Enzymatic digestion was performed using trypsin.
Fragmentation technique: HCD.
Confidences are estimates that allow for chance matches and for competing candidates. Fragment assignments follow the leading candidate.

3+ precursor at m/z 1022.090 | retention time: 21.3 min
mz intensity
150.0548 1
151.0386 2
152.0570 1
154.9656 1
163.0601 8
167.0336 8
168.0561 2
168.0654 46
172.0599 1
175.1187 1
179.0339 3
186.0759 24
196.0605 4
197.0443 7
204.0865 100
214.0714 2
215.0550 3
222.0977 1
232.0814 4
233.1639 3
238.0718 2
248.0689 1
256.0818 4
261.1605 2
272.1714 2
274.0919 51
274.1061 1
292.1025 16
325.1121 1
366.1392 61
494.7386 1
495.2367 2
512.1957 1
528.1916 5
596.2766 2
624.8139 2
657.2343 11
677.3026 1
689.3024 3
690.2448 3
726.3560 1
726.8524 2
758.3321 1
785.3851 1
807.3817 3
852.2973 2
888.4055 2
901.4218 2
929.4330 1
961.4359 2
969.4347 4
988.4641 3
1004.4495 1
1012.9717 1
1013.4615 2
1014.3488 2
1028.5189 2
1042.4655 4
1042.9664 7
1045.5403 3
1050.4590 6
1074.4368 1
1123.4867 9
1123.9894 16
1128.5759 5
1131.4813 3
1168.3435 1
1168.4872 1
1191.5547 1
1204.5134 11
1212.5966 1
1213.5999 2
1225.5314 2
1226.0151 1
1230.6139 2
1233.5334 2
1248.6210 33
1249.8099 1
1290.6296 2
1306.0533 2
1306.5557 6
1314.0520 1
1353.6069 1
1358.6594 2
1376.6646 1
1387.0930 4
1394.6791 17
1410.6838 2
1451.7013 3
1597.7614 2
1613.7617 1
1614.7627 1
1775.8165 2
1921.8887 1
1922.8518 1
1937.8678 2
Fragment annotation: HexNAc-2H2O oxonium 168.0654; y1 175.1187; HexNAc-H2O oxonium 186.0759; HexNAc oxonium 204.0865; a2 233.1639; b2 261.1605; y2 272.1714; NeuAc-H2O oxonium 274.0919; NeuAc oxonium 292.1025; HexHexNAc oxonium 366.1392; HexHexNAcFuc oxonium 512.1957; Hex2HexNAc oxonium 528.1916; Y1^2 624.8139; HexHexNAcNeuAc oxonium 657.2343; Y2^2 726.3560; Y2^2 isotope 726.8524; y8 785.3851; Y3^2 807.3817; Y4^2 888.4055; Y5^2 969.4347; Y0 1045.5403; Y1 1248.6210; Y1+Fuc 1394.6791; Y2 1451.7013; Y2+Fuc 1597.7614; Y3 1613.7617; Y3 isotope 1614.7627; Y4 1775.8165; Y5 1937.8678
Ranked matches:
#1 FLPSN(HexNAc3Hex6Fuc1NeuAc1)GSAPR | probable
PTMs: an N-glycan of composition HexNAc3Hex6Fuc1NeuAc1 on N5; Backbone bonds with an ion: 3 of 9; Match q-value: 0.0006; Neutral mass: 3063.248 Da